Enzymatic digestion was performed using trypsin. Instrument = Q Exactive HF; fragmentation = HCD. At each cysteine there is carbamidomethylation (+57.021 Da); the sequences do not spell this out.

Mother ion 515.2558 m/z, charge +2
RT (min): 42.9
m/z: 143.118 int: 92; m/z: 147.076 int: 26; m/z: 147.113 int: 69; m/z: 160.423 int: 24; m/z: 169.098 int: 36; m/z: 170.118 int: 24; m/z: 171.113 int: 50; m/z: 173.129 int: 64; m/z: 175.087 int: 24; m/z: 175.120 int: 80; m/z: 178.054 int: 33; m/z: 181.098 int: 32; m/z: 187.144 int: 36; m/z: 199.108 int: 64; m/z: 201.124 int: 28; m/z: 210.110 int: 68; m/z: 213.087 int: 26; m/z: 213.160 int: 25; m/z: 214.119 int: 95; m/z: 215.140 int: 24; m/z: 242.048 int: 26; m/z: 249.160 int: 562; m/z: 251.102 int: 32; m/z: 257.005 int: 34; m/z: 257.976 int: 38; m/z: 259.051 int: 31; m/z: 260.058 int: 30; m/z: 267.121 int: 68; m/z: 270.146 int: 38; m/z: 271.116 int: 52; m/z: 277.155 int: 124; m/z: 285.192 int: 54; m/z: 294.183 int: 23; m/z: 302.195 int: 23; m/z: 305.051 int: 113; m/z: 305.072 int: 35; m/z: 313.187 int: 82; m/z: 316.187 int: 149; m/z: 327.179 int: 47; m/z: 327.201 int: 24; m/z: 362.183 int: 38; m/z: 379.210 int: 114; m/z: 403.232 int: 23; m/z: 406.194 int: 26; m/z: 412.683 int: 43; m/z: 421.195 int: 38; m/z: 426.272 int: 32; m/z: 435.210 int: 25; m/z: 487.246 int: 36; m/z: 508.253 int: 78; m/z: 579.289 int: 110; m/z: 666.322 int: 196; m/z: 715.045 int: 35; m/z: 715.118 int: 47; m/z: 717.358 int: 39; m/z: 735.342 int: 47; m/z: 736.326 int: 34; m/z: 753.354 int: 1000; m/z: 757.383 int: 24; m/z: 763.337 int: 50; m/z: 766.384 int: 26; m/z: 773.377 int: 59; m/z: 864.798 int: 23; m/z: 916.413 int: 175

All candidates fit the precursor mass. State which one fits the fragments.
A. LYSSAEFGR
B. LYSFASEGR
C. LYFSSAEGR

Pick A, LYSSAEFGR. For the b and y ions, the match counts are 8 for A, 5 for B and 4 for C.

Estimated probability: 0.99
Matched peaks: 175.120 y1; 249.160 a2; 251.102 int(YS); 277.155 b2; 362.183 y3-17; 379.210 y3; 508.253 y4; 579.289 y5; 666.322 y6; 735.342 y7-18; 736.326 y7-17; 753.354 y7; 916.413 y8